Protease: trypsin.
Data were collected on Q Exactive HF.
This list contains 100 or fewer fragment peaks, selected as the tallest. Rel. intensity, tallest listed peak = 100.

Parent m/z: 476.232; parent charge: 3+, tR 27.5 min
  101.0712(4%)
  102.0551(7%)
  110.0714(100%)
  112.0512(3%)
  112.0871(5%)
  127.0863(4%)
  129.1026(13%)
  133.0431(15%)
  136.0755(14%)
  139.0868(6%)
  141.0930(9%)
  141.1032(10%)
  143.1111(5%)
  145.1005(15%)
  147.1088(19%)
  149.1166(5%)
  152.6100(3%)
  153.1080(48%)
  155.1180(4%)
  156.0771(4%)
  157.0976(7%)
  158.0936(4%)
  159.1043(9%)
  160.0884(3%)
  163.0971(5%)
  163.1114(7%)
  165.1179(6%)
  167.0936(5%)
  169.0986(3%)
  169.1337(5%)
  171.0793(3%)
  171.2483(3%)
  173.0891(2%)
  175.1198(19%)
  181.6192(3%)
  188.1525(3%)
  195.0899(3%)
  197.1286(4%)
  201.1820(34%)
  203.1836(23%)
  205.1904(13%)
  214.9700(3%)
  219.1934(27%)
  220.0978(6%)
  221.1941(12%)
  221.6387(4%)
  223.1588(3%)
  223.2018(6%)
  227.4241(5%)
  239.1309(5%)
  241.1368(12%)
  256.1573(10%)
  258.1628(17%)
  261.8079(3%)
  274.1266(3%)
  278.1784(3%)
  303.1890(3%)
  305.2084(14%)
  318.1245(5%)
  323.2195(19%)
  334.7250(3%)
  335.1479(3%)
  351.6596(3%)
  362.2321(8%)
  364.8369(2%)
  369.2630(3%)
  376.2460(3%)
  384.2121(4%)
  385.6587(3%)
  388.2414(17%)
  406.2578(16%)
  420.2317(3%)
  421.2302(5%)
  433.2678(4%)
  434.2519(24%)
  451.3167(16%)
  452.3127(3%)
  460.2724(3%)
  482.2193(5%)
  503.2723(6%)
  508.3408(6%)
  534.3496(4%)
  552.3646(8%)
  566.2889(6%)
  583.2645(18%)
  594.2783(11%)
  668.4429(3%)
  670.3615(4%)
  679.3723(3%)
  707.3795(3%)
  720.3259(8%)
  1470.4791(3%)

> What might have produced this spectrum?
{"[+304.2054]-EC[+57.0215]LHTFC[+57.0215]R": "99%"}

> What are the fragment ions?
imm E: 102.0551
imm H: 110.0714
imm R-NH3: 112.0871
imm C(cam): 133.0431
y1-NH3: 158.0936
y1: 175.1198
y2-NH3: 318.1245
y2: 335.1479
y5-H2O++: 351.6596
a1: 406.2578
b1: 434.2519
y3: 482.2193
a2: 566.2889
y4: 583.2645
b2: 594.2783
a3: 679.3723
b3: 707.3795
y5: 720.3259